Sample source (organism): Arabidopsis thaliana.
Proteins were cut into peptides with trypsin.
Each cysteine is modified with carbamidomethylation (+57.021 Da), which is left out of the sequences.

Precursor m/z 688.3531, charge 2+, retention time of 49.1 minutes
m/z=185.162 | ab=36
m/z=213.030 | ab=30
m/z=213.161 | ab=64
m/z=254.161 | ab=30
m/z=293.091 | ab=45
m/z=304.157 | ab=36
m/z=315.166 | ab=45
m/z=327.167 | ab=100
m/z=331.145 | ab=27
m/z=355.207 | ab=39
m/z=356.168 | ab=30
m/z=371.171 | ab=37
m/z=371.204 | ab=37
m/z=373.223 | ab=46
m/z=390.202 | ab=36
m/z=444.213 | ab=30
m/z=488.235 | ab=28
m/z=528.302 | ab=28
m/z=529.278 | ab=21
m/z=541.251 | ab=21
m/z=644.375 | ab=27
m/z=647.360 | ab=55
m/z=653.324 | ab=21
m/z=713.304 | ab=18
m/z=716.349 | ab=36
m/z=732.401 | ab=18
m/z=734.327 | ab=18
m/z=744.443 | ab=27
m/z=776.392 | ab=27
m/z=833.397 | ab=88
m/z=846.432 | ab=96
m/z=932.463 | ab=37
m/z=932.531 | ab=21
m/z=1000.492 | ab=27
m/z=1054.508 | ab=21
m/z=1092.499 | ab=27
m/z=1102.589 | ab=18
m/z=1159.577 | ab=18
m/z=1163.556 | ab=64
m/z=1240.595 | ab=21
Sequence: VIACVGETLEER, 0.99
Modifications: only the fixed ones | Formula: C57H98N16O21S | Protein match: Triosephosphate isomerase, cytosolic (CTIMC, P48491) | Species: Arabidopsis thaliana | Residues the ladder does not order: V1-I2, E7-E10, E11-R12
Peak annotations: [(185.162, "a2"), (213.161, "b2"), (304.157, "y2"), (331.145, "int. ACV"), (776.392, "y6"), (833.397, "y7"), (932.463, "y8"), (1054.508, "b10-H2O"), (1092.499, "y9"), (1163.556, "y10")]